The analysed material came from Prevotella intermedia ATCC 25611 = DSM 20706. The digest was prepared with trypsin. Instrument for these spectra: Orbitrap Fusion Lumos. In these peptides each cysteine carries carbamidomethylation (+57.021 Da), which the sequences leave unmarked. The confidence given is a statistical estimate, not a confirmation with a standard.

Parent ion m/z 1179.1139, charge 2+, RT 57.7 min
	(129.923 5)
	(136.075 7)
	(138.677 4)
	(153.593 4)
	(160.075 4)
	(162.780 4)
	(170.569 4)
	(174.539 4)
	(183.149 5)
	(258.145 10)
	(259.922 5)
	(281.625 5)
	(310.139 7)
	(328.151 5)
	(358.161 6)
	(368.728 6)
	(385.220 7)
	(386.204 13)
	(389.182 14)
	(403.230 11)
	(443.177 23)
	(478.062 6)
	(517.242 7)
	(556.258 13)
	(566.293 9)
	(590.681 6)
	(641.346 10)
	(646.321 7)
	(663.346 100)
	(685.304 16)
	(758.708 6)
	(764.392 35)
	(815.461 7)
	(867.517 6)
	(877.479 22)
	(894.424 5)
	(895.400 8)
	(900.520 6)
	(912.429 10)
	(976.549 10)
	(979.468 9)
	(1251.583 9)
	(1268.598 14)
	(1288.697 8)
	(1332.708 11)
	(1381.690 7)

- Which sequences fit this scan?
    IPTEDLENLENLVLTPYQQK (98%)

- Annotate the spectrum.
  {"663.346": "y5", "764.392": "y6", "443.177": "int(PTED)", "877.479": "y7", "685.304": "int(PTEDLE)", "389.182": "int(PYQ)", "1268.598": "b11", "386.204": "y3-NH3", "556.258": "b5", "1332.708": "y11", "403.230": "y3", "976.549": "y8", "912.429": "b8", "258.145": "y2-NH3", "566.293": "y4", "1251.583": "b11-NH3", "895.400": "b8-NH3", "310.139": "int(PTE-H2O)", "385.220": "y3-H2O", "646.321": "y5-NH3", "1381.690": "b12", "517.242": "int(PYQQ)", "136.075": "Imm-Y", "358.161": "int(EDL)", "894.424": "b8-H2O", "183.149": "a2", "328.151": "int(PTE)"}